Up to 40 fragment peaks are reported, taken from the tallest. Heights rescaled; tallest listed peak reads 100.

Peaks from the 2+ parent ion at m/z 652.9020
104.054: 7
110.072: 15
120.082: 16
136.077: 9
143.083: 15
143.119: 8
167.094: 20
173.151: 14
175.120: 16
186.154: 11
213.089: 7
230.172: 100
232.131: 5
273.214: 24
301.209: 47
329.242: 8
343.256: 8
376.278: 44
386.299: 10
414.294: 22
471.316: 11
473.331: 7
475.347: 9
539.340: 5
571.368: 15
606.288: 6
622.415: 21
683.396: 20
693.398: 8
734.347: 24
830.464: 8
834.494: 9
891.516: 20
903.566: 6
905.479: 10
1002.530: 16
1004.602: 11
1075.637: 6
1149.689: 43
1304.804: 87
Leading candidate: (+229.16)-AIGPDFVK(+229.16)
Probability correct: 99%
Also possible: none found
Modified residues: a TMT 6/10/11-plex tag on the N-terminus and a TMT 6/10/11-plex tag on K8
Calculated mass: 1303.7906 Da
Mass error: -0.9 ppm
Protein match: Aminotransferase (asdA, Q0K7D7)
Protein's organism: Cupriavidus necator
Observed mass: 1303.789 Da
Fragment assignments:
120.082,imm F
230.172,tag ion
273.214,a1+
301.209,b1+
376.278,y1+
386.299,a2+
414.294,b2+
471.316,b3+
475.347,y2+
622.415,y3+
683.396,b5+
830.464,b6+
834.494,y5+
891.516,y6+
1004.602,y7+
1304.804,parent+

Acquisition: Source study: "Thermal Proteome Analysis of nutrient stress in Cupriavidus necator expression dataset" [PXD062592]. Origin (species): Cupriavidus necator H16. The enzyme used for digestion was trypsin. These spectra were measured on Q Exactive. Fragment m/z values are singly charged equivalents where a charge could be assigned, and as recorded otherwise.